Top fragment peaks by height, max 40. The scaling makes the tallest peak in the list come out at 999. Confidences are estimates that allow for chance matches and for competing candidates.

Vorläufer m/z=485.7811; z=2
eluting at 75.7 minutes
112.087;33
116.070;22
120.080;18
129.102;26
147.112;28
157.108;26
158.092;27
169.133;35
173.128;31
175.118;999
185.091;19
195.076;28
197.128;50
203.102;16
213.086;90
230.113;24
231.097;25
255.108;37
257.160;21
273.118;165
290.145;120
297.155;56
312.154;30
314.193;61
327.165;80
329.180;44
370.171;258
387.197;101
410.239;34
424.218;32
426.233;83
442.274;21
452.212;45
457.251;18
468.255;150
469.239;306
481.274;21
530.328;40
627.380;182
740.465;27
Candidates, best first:
* ETLPAQLAK | probable
Precursor mass error: -1.9 ppm | Bond coverage: 4 of 8 | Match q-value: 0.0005 | Protein's organism: Vibrio cholerae | Residues the ladder does not order: E1-T2, A5-A8
Interpreted peaks: 147.112 y1, 530.328 y5, 627.380 y6, 314.193 y6^2, 740.465 y7, 231.097 b2, 129.102 y1-H2O, 213.086 b2-H2O, 203.102 a2

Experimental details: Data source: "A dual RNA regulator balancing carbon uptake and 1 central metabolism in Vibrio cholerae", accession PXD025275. This one is from Vibrio cholerae O1 biovar El Tor str. N16961. Sample details: material: cell lysate immunoprecipitate; genotype: wild type with SPA-tagged vcdP over-expression plasmid; treatment: anti-FLAG pull-down; medium: LB; time: mid-log phase. Protein cleavage by trypsin. Run on Q Exactive Plus, fragmented with HCD.